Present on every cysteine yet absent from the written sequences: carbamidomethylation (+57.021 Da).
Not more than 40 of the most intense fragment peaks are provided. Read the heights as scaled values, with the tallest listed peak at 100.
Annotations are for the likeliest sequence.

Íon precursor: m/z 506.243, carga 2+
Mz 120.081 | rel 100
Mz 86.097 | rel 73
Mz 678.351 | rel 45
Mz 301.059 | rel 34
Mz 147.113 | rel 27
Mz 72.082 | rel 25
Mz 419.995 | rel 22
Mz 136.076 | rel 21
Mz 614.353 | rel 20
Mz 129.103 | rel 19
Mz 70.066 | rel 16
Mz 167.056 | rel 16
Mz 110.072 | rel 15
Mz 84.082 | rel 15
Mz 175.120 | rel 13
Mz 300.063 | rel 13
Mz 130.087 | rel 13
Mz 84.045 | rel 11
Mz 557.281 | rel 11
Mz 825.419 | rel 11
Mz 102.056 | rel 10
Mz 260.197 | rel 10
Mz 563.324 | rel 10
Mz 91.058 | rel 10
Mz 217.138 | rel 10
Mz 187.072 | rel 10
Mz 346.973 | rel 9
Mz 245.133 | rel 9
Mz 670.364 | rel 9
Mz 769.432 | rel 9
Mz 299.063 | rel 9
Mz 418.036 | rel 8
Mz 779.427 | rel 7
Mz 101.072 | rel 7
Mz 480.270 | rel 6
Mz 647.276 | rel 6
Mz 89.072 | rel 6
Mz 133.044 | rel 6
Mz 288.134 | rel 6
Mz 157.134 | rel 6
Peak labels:
72.082	immonium V
84.045	immonium E-H2O
84.082	immonium K-NH3
86.097	immonium L/I
102.056	a1
120.081	immonium F
129.103	y1-H2O
130.087	y1-NH3
147.113	y1
187.072	b2
260.197	y2
563.324	y5
614.353	y6-CH4SO
678.351	y6
825.419	y7
Putative peptide: EGFN[Deamidated]GM[Oxidation]VIK - very strong, 99%
Modified residues: deamidation on N4 and oxidation on M6 | Formula: C44H70N10O15S

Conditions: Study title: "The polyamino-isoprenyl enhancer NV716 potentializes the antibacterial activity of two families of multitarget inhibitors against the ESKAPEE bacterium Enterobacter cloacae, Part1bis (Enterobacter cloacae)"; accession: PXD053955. The sample under study is from Enterobacter cloacae. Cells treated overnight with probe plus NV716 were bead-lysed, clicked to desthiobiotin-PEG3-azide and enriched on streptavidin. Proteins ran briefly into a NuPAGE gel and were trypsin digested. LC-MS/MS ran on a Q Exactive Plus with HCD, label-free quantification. Sample conditions: strain: ATCC 23355; material: cell lysate; extract: streptavidin enrichment of click-labelled proteins. Digested with trypsin. The experiment used Q Exactive Plus as its mass spectrometer. Multiply charged fragments may be listed at their singly charged m/z, since the data were charge-deconvoluted.